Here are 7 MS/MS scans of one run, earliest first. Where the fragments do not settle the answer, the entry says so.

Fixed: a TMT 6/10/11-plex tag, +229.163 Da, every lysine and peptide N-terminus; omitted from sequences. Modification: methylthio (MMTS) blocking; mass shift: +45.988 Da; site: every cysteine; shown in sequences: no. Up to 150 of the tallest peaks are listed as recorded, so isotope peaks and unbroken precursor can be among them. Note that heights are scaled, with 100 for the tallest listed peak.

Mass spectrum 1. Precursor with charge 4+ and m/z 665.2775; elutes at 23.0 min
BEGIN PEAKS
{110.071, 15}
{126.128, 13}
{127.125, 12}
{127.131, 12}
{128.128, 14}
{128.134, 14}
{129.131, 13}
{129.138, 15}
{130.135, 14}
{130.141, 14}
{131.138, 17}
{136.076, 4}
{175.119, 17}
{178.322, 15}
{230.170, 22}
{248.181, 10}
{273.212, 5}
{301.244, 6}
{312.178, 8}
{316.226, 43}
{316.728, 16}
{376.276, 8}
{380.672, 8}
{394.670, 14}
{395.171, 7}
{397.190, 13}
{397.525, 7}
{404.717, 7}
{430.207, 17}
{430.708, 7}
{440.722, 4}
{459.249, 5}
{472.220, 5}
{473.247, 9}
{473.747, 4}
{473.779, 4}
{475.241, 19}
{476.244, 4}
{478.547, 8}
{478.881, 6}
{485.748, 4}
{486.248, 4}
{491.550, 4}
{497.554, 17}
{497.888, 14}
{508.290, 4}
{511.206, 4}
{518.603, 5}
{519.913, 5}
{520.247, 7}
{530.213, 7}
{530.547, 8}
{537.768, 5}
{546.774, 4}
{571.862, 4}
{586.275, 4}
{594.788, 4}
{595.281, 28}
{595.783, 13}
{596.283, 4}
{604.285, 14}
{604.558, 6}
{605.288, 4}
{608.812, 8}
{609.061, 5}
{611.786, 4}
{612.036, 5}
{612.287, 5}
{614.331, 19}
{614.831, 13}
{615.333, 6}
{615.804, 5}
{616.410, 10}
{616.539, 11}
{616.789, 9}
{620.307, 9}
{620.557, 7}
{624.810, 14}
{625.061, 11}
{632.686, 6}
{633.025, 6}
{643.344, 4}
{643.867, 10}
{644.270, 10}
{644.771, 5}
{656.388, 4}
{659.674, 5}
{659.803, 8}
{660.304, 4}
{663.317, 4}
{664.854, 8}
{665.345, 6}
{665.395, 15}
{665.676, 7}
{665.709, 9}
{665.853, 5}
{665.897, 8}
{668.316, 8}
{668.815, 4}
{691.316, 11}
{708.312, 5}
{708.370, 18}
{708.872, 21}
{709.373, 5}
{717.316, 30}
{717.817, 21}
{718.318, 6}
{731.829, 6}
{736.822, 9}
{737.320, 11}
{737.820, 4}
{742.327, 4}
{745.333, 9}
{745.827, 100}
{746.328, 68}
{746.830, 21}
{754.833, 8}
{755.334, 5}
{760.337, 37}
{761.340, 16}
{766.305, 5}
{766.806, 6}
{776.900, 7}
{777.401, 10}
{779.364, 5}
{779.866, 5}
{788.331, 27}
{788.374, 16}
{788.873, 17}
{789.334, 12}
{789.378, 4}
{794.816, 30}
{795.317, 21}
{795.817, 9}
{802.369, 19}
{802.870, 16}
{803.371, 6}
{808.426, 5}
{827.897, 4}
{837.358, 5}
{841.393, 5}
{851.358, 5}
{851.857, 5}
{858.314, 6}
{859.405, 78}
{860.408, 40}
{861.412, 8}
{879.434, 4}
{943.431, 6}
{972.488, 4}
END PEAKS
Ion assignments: H immonium 110.07, tag reporter 126.13, tag reporter 127.13, tag reporter 127.13, tag reporter 128.13, tag reporter 128.13, tag reporter 129.13, tag reporter 129.14, tag reporter 130.14, tag reporter 130.14, tag reporter 131.14, Y immonium 136.08, y1 175.12, intact tag 230.17, y2 312.18, y6-H3PO4(2+) 380.67, b5-H3PO4(2+) 404.72, y7-H3PO4(2+) 430.21, y7-H3PO4(2+)+i 430.71, b6-H3PO4(2+) 473.25, b6-H3PO4(2+)+i 473.75, y3 475.24, y3+i 476.24, b10(3+) 511.21, b11(3+) 530.21, b11(3+)+i 530.55, b7-H3PO4(2+) 537.77, y4-H2O 586.28, b8-H3PO4(2+) 595.28, b8-H3PO4(2+)+i 595.78, b8-H3PO4(2+)+2i 596.28, y4 604.29, y4+i 605.29, b8(2+) 644.27, b8(2+)+i 644.77, b9-H3PO4(2+) 659.80, b9-H3PO4(2+)+i 660.30, y5 691.32, b10-H3PO4(2+) 717.32, b10-H3PO4(2+)+i 717.82, b10-H3PO4(2+)+2i 718.32, b11-H3PO4(2+) 745.83, b11-H3PO4(2+)+i 746.33, b11-H3PO4(2+)+2i 746.83, y6-H3PO4 760.34, y6-H3PO4+i 761.34, b10(2+) 766.31, b10(2+)+i 766.81, b11(2+) 794.82, b11(2+)+i 795.32, b11(2+)+2i 795.82, b12-H3PO4(2+) 802.37, b12-H3PO4(2+)+i 802.87, b12-H3PO4(2+)+2i 803.37, b5-H3PO4 808.43, b12(2+) 851.36, b12(2+)+i 851.86, y6 858.31, y7-H3PO4 859.41, y7-H3PO4+i 860.41, y7-H3PO4+2i 861.41, y8-H3PO4 972.49
Matches: {"Q(deam)RS(ph)HSHEDEDGIVS(ph)SEYHR": "90%"}

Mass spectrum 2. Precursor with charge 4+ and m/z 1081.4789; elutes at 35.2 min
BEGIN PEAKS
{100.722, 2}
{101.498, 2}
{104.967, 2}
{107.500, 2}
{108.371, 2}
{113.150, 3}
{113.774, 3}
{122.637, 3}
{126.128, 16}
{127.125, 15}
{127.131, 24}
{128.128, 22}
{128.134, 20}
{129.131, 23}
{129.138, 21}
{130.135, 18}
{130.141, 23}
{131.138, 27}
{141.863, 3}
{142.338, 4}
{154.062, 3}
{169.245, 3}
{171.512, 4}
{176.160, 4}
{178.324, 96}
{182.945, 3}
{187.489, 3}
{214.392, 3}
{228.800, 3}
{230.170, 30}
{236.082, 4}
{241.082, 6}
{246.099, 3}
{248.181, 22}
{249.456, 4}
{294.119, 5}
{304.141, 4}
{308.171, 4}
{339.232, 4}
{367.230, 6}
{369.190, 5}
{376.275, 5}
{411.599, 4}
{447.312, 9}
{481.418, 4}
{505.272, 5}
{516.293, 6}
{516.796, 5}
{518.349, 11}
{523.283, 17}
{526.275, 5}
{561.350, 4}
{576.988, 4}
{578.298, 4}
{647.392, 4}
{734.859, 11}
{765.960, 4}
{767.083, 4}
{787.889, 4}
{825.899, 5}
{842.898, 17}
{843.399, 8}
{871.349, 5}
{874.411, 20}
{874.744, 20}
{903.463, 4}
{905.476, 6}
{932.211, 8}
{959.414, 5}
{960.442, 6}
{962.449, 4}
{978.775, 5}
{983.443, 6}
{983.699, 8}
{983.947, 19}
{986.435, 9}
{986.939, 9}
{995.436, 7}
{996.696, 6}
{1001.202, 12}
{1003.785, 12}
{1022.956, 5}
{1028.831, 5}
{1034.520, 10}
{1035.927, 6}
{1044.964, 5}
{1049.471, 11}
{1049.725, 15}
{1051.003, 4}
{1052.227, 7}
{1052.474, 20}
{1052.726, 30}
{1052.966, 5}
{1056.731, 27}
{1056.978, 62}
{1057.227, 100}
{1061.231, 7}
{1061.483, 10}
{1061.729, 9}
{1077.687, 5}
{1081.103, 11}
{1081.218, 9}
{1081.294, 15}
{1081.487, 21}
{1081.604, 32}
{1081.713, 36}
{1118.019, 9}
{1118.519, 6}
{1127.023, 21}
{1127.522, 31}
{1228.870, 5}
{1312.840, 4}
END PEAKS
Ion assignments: tag reporter 126.13, tag reporter 127.13, tag reporter 127.13, tag reporter 128.13, tag reporter 128.13, tag reporter 129.13, tag reporter 129.14, tag reporter 130.14, tag reporter 130.14, tag reporter 131.14, intact tag 230.17, a1 339.23, b1 367.23, int PRD 369.19, y1 376.28, y2 447.31, y3 518.35, b3-H3PO4 523.28, y4 647.39, y10(2+) 734.86, y12(2+) 842.90, y12(2+)+i 843.40, y21(3+) 874.41, y21(3+)+i 874.74, y6 905.48, y23(3+) 960.44, b15-H3PO4(2+) 986.44, b15-H3PO4(2+)+i 986.94, y7 1034.52, precursor-H3PO4(4+) 1056.73, precursor-H3PO4(4+)+i 1056.98, precursor-H3PO4(4+)+2i 1057.23, precursor(4+) 1081.22, y18-H2O(2+) 1118.02, y18-H2O(2+)+i 1118.52, y18(2+) 1127.02, y18(2+)+i 1127.52
Matches: {"HSS(ph)PHQSEDEEEPRDGPLGEDSERYDEEEEAAK picked at isotope +1": "50%", "HSSPHQS(ph)EDEEEPRDGPLGEDSERYDEEEEAAK picked at isotope +1": "20%", "HS(ph)SPHQSEDEEEPRDGPLGEDSERYDEEEEAAK picked at isotope +1": "15%"}
Too few site-determining ions to place the modification firmly.

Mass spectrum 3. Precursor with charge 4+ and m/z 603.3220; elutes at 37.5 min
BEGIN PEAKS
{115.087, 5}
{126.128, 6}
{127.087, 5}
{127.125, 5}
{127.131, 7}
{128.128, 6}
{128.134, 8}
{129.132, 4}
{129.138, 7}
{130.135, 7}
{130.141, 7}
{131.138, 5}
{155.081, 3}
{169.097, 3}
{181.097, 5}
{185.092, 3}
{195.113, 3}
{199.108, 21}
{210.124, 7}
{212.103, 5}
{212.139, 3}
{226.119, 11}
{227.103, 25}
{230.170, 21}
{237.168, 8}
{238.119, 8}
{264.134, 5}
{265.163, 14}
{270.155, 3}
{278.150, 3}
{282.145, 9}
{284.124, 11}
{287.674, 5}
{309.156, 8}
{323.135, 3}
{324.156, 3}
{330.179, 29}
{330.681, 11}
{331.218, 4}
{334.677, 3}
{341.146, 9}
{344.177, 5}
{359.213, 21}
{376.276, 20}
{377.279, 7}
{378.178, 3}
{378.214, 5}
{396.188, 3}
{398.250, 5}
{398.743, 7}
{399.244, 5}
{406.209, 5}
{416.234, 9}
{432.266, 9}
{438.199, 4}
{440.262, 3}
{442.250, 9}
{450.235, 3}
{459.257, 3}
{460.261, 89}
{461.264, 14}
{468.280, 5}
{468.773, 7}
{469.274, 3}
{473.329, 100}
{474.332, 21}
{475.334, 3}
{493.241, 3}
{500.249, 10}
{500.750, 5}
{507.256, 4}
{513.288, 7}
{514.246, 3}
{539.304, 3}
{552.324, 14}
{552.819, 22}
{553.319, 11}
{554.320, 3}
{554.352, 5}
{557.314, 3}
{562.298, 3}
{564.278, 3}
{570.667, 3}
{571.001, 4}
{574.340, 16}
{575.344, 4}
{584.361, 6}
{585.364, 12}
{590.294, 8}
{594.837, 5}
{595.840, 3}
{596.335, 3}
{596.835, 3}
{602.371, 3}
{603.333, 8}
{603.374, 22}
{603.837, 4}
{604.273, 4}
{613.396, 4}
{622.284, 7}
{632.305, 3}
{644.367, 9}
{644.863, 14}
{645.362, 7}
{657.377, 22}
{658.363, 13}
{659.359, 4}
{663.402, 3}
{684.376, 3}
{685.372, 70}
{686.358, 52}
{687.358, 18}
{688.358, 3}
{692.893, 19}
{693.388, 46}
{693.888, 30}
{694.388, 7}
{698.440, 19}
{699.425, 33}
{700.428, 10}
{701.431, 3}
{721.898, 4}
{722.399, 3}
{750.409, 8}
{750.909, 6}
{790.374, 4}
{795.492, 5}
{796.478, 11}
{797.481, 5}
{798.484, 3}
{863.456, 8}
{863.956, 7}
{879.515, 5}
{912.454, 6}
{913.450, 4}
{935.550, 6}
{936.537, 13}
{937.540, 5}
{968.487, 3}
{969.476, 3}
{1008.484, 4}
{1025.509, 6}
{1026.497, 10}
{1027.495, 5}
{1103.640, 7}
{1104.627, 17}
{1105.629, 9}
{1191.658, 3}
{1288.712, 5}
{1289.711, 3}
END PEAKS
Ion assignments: nothing assigned
Matches: unknown

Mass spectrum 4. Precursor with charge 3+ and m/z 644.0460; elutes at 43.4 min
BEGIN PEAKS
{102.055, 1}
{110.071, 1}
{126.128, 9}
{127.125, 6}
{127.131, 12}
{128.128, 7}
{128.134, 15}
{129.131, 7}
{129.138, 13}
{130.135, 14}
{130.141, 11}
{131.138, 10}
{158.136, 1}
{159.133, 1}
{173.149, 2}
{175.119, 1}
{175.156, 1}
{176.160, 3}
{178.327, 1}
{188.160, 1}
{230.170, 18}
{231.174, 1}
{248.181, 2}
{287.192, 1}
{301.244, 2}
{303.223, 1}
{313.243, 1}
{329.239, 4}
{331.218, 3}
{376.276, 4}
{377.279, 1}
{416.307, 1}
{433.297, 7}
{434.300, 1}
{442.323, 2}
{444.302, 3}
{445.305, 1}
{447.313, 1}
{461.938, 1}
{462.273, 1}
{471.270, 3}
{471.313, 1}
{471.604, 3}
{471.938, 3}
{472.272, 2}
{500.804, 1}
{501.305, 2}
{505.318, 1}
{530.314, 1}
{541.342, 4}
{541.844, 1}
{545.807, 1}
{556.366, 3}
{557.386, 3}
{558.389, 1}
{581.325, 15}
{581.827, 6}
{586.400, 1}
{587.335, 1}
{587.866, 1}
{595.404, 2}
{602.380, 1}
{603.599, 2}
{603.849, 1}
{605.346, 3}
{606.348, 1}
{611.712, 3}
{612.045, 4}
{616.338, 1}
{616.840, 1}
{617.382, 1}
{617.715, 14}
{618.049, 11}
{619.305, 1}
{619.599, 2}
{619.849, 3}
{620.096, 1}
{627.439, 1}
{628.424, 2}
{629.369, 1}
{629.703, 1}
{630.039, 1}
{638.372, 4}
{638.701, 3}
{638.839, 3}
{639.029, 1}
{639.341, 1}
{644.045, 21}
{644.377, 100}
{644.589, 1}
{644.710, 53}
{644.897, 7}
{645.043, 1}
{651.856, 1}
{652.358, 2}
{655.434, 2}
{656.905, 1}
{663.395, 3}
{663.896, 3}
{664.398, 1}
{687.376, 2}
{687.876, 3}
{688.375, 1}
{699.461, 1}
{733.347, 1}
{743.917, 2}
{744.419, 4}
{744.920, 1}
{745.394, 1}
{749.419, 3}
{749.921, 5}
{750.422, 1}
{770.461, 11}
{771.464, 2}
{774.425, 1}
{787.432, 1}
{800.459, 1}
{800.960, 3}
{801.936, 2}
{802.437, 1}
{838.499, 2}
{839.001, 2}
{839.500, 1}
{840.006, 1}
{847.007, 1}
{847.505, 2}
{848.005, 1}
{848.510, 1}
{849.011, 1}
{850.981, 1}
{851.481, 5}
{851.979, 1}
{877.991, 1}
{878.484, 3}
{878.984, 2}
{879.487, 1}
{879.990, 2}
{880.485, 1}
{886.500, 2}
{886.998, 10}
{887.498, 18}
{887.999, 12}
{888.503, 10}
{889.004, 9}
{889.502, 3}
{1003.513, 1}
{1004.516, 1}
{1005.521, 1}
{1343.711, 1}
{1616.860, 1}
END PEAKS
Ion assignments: tag reporter 126.13, tag reporter 127.13, tag reporter 127.13, tag reporter 128.13, tag reporter 128.13, tag reporter 129.13, tag reporter 129.14, tag reporter 130.14, tag reporter 130.14, tag reporter 131.14, intact tag 230.17, intact tag+i 231.17, a1 303.22, b1 331.22, y1 376.28, y1+i 377.28, a2 416.31, y2 433.30, y2+i 434.30, b2 444.30, b2+i 445.31, y6(2+) 530.31, b3 557.39, b3+i 558.39, y4-H2O 587.34, y4 605.35, y4+i 606.35, y8(2+) 616.34, y8(2+)+i 616.84, b4 628.42, precursor-NH3(3+) 638.37, precursor-NH3(3+)+i 638.70, precursor(3+) 644.05, y9(2+) 651.86, y9(2+)+i 652.36, b9(2+) 663.40, b9(2+)+i 663.90, b9(2+)+2i 664.40, y10(2+) 687.38, y10(2+)+i 687.88, y10(2+)+2i 688.38, b5 699.46, y11(2+) 743.92, b11(2+) 749.42, b11(2+)+i 749.92, b11(2+)+2i 750.42, y12(2+) 800.46, y12(2+)+i 800.96
Matches: {"TLLAAGDKD(-h2o)GDGK": "80%", "TLLAAGD(-h2o)KDGDGK": "10%"}
Too few site-determining ions to place the modification firmly.

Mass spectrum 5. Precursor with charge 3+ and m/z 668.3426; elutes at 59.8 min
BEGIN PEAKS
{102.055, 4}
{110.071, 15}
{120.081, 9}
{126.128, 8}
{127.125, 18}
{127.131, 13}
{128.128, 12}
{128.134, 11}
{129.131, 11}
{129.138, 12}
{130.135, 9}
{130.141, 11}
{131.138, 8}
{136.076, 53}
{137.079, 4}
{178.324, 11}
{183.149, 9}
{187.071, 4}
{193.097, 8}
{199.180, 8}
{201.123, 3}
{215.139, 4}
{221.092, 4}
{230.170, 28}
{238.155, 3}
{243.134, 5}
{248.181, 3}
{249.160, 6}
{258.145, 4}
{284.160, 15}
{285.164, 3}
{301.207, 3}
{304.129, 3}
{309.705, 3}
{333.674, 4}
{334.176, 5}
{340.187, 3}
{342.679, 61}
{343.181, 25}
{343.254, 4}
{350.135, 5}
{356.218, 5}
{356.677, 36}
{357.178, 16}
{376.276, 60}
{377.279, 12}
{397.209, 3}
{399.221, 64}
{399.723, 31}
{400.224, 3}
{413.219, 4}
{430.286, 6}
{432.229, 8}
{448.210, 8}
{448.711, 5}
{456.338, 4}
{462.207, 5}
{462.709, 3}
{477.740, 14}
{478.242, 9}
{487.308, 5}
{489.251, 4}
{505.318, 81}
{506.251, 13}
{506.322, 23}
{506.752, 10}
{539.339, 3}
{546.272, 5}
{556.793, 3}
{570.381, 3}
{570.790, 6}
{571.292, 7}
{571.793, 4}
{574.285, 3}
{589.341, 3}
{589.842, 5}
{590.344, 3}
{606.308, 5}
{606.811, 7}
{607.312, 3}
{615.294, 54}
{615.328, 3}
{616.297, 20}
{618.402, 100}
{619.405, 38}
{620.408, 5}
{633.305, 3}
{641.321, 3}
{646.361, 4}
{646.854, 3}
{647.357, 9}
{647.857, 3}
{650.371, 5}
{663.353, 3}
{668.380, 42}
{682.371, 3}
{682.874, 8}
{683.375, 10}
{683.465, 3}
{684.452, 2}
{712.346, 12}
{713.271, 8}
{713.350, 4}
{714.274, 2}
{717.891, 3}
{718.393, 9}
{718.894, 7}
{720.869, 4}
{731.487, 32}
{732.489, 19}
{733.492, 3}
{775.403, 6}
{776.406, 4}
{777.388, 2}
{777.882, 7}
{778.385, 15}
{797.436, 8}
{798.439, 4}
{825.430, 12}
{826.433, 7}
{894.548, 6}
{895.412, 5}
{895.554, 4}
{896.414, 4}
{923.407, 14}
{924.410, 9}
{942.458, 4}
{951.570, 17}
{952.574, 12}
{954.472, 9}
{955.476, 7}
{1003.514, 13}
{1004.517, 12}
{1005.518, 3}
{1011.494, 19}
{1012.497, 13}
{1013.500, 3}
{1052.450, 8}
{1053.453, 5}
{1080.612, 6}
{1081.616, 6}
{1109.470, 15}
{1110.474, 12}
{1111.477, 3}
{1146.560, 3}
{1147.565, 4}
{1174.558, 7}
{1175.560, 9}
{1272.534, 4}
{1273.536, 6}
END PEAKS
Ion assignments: E immonium 102.06, tag reporter 126.13, tag reporter 127.13, tag reporter 127.13, tag reporter 128.13, tag reporter 128.13, tag reporter 129.13, tag reporter 129.14, tag reporter 130.14, tag reporter 130.14, tag reporter 131.14, Y immonium 136.08, Y immonium+i 137.08, int Q(deam)G 187.07, int GY-CO 193.10, int IQ(deam)-CO 215.14, int GY 221.09, intact tag 230.17, int IQ(deam) 243.13, y3(2+) 309.71, int GYI 334.18, int PIQ(deam) 340.19, int Q(deam)GY 350.14, int IIE 356.22, y1 376.28, y1+i 377.28, int PIQ(deam)G 397.21, b2 432.23, y2-H2O 487.31, b3 489.25, y2 505.32, y2+i 506.32, b4 546.27, b5-H3PO4 615.29, b5-H3PO4+i 616.30, y3 618.40, y3+i 619.41, y3+2i 620.41, b6-H3PO4 712.35, b5 713.27, b6-H3PO4+i 713.35, b5+i 714.27, y10-NH3(2+) 720.87, y4 731.49, y4+i 732.49, y4+2i 733.49, y12-H2O(2+) 777.39, y12-NH3(2+) 777.88, b7-H3PO4 825.43, b7-H3PO4+i 826.43, y5 894.55, a7 895.41, y5+i 895.55, a7+i 896.41, b7 923.41, b7+i 924.41, y6 951.57, y6+i 952.57, b8-H3PO4 954.47, b8-H3PO4+i 955.48, b9-H3PO4 1011.49, b9-H3PO4+i 1012.50, b9-H3PO4+2i 1013.50, b8 1052.45, b8+i 1053.45, y7 1080.61, y7+i 1081.62, b9 1109.47, b9+i 1110.47, b9+2i 1111.48, b10-H3PO4 1174.56, b10-H3PO4+i 1175.56, b10 1272.53, b10+i 1273.54
Matches: {"SDGGS(ph)PIQ(deam)GYIIEK": "90%"}

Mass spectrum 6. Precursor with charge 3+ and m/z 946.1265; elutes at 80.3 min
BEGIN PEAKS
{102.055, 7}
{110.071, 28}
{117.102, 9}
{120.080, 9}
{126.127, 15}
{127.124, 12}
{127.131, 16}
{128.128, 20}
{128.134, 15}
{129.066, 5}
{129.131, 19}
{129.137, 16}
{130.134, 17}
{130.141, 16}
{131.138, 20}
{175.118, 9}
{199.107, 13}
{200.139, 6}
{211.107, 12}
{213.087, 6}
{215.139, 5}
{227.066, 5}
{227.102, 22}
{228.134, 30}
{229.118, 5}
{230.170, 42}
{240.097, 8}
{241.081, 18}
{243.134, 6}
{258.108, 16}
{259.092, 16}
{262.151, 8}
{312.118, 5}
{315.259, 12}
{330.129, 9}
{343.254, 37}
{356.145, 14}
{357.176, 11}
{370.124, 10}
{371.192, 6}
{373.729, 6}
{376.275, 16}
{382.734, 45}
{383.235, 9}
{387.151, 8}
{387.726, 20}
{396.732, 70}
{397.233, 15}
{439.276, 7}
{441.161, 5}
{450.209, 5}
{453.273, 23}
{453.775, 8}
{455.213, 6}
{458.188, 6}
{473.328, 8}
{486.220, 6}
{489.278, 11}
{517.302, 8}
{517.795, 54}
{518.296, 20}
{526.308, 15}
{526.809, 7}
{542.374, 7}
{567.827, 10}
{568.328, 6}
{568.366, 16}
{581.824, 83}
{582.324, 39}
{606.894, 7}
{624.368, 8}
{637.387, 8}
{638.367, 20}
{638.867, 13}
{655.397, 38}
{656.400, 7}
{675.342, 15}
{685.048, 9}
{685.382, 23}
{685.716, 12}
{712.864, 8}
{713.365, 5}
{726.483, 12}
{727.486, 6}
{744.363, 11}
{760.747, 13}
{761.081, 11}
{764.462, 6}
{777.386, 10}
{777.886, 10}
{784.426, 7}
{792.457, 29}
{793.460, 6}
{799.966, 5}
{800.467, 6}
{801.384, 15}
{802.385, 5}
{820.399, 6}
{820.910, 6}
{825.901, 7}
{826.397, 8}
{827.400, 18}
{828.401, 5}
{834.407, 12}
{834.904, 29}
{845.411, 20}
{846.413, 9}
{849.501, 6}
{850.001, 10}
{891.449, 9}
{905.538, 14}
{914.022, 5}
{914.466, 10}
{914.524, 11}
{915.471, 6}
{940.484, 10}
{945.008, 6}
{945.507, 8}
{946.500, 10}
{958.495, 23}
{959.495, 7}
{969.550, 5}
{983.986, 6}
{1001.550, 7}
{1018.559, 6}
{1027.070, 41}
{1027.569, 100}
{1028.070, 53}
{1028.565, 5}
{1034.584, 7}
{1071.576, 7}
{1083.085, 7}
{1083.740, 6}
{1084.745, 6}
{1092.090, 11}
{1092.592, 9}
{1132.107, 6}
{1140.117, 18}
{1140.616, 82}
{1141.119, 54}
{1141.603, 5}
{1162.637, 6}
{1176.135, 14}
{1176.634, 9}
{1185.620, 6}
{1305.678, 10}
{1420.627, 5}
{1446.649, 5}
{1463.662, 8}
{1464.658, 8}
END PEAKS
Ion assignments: E immonium 102.06, H immonium 110.07, tag reporter 126.13, tag reporter 127.12, tag reporter 127.13, tag reporter 128.13, tag reporter 128.13, tag reporter 129.13, tag reporter 129.14, tag reporter 130.13, tag reporter 130.14, tag reporter 131.14, y1 175.12, intact tag 230.17, y2 262.15, a1 315.26, b1 343.25, int ENI 357.18, int IQ(deam)Q 371.19, b5-H2O(2+) 387.73, b5(2+) 396.73, b5(2+)+i 397.23, int PQSH 450.21, b6(2+) 453.27, b6(2+)+i 453.78, y4 489.28, b7(2+) 517.80, b7(2+)+i 518.30, b3 568.37, b8(2+) 581.82, b8(2+)+i 582.32, b4-H2O 637.39, b9(2+) 638.37, b9(2+)+i 638.87, b4 655.40, b4+i 656.40, y6 675.34, b10(2+) 712.86, b10(2+)+i 713.37, y7-H2O 744.36, a5 764.46, b11(2+) 777.39, b11(2+)+i 777.89, b5 792.46, b5+i 793.46, b12-NH3(2+) 825.90, b12-NH3(2+)+i 826.40, b12(2+) 834.41, y8-H3PO4 845.41, y8-H3PO4+i 846.41, b6 905.54, y9-H3PO4 958.50, y9-H3PO4+i 959.50, b7 1034.58, y10-H3PO4 1071.58, b8 1162.64, y11-H3PO4 1185.62, y13-H3PO4 1463.66, y13-H3PO4+i 1464.66
Matches: {"IPQSHIQ(deam)QICENILT(ph)SGENLSR": "85%"}

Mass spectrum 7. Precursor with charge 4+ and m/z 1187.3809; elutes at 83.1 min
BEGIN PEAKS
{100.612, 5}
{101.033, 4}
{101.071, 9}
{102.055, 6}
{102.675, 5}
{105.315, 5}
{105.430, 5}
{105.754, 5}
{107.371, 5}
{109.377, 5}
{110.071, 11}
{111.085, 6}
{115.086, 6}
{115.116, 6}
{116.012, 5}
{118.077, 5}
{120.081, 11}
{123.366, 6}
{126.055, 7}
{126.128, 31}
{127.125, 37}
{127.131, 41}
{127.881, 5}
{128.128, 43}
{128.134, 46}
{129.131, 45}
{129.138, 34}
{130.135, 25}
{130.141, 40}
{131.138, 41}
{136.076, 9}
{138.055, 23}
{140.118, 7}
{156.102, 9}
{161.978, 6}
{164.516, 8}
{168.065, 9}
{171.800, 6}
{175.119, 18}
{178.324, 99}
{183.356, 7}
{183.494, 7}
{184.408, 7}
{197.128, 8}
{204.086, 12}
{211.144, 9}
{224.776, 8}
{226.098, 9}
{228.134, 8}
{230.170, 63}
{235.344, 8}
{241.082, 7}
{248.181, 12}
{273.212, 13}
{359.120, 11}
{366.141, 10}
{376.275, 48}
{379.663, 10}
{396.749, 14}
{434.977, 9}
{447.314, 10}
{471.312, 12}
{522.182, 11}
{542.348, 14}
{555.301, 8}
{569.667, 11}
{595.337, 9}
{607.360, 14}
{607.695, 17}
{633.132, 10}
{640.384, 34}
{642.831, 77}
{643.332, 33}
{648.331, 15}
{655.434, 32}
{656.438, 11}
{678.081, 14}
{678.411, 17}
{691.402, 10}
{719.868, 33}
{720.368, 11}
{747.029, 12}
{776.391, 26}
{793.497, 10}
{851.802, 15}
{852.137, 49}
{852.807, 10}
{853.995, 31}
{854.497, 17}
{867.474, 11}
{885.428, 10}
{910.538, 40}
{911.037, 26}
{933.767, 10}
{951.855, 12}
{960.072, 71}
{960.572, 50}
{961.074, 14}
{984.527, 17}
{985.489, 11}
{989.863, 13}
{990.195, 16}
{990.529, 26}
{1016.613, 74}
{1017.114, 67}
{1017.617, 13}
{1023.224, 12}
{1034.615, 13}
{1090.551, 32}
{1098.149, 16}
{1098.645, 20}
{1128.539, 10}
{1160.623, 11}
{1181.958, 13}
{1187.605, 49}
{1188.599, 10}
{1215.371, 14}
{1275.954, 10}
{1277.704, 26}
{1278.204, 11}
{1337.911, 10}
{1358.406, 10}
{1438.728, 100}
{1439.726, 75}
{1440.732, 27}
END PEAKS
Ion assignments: Q immonium 101.07, E immonium 102.06, H immonium 110.07, tag reporter 126.13, tag reporter 127.13, tag reporter 127.13, tag reporter 128.13, tag reporter 128.13, tag reporter 129.13, tag reporter 129.14, tag reporter 130.14, tag reporter 130.14, tag reporter 131.14, Y immonium 136.08, y1 175.12, int IP 211.14, int VQ 228.13, intact tag 230.17, int QDD 359.12, b5(2+) 396.75, b2 471.31, int YQDD 522.18, b3 542.35, b11(3+) 569.67, b12(3+) 607.36, b12(3+)+i 607.70, b13(3+) 640.38, y12(2+) 642.83, y12(2+)+i 643.33, y6 648.33, b4 655.43, b4+i 656.44, b14(3+) 678.08, b14(3+)+i 678.41, y14(2+) 719.87, y14(2+)+i 720.37, y7 776.39, b18(3+) 851.80, b18(3+)+i 852.14, b11(2+) 854.00, b11(2+)+i 854.50, b12(2+) 910.54, b12(2+)+i 911.04, b13(2+) 960.07, b13(2+)+i 960.57, b13(2+)+2i 961.07, b22(3+) 989.86, b22(3+)+i 990.20, b22(3+)+2i 990.53, b14(2+) 1016.61, b14(2+)+i 1017.11, b14(2+)+2i 1017.62, b7 1034.62, y10 1090.55, b15(2+) 1098.15, b15(2+)+i 1098.65, y14 1438.73, y14+i 1439.73, y14+2i 1440.73
Matches: {"LQAIHLEGEKEIVIYQDDLEGDVQIPGPPTNVQASEVSR picked at isotope +1": "65%", "LQAIHLEGEKEIVIYQ(deam)DDLEGDVQIPGPPTNVQASEVSR": "20%"}
A deamidated peptide is hard to tell from a heavier isotope of the unmodified one.

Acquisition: This sample is of Mus musculus origin. Recorded for this sample: strain: C57BL/6J; material: quadriceps muscle; extract: TiO2 phosphopeptide enrichment (acetyl-lysine flow-through); sex: male; mixed groups: young, aged, aged + Corylin, pooled reference. Cleaved with trypsin. The instrument used was Orbitrap Fusion Lumos.